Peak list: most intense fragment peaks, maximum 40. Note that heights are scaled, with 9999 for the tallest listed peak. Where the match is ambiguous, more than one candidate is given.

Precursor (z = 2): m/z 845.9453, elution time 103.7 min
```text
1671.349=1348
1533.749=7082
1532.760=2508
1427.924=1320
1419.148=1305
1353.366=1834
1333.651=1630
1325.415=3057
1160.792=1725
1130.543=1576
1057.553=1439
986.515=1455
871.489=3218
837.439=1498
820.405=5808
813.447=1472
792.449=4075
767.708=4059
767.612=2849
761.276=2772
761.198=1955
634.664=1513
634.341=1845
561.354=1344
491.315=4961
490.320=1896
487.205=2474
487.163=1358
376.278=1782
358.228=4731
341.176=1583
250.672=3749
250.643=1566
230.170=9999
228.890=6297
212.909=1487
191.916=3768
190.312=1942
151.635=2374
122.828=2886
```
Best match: (tmt)-QFEADYFANK(tmt)
Posterior probability: 0.99
Alternatives: nothing close
Modifications: a TMT 6/10/11-plex tag on the N-terminus and a TMT 6/10/11-plex tag on K10
Calculated monoisotopic mass: 1689.8768 Da
Precursor error: -0.5 ppm
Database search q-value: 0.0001
Precursor neutral mass: 1689.876 Da
Residues the ladder does not order: F2-E3, Y6-F7
Assigned peaks: 230.170 whole tag | 358.228 b1+ | 376.278 y1+ | 490.320 y2+ | 561.354 y3+ | 634.341 b3+ | 820.405 b5+ | 837.439 precursor-NH3++ | 871.489 y5+ | 986.515 y6+ | 1057.553 y7+ | 1130.543 b7+

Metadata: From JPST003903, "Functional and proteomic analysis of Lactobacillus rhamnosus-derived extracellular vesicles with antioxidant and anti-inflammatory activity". The sample is from Lacticaseibacillus rhamnosus. Conditions of this sample: strain: BS-Pro-8 (KCTC 15876BP); material: bacterial vesicles (extracellular vesicles and cell-derived vesicles, pooled); method: TMT 6-plex, nano-LC C18, Orbitrap Exploris 480; tmt channels: extracellular vesicles and cell-derived vesicles. Proteolytic enzyme: trypsin. Precursor fragmentation: HCD.